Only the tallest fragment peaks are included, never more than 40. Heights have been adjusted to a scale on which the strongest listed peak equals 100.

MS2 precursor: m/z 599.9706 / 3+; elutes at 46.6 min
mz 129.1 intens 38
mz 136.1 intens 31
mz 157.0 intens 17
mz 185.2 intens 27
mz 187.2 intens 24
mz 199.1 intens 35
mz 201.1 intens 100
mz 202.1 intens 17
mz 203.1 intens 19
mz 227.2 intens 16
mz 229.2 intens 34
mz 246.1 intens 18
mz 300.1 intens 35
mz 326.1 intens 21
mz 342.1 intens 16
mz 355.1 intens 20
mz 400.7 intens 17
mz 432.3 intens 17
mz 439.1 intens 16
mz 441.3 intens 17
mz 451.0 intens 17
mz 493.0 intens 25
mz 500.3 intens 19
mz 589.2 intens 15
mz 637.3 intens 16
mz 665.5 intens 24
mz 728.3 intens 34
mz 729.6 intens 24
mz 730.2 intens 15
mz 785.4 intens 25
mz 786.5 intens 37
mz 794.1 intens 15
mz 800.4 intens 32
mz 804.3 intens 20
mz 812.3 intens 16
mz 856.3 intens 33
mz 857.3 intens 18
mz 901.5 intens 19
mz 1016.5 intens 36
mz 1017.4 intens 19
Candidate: DLDPNNIVLEQDERK
Estimated probability: 0.90
Chemical formula: C75H124N22O29
Theoretical neutral mass: 1796.8905 Da
Precursor error: -0.3 ppm
Bond coverage: 5 of 14
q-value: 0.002
Precursor neutral mass: 1796.890 Da
Order taken from the database: D1-L2, P4-I7, V8-L9, E10-D12, E13-K15
Peak annotations: 201.1 is a(2) | 129.1 is y(1)-18 | 1016.5 is y(8) | 229.2 is b(2) | 728.3 is y(12)^2+ | 785.4 is y(13)^2+ | 326.1 is b(3)-18 | 804.3 is y(6) | 1017.4 is y(8) M+1 | 441.3 is b(8)^2+ or b(4) | 432.3 is y(3)

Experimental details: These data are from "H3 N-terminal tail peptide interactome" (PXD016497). Sample species: Xenopus laevis. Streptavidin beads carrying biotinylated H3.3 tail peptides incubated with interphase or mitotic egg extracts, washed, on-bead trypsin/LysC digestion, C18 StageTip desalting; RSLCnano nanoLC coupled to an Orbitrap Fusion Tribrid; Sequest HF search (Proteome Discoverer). Experimental condition: material: egg extract; extract: biotinylated H3.3 N-terminal tail peptide pull-down, streptavidin beads. Digest: trypsin. For these spectra the fragmentation method was HCD. Fragment tolerance: 0.5 m/z.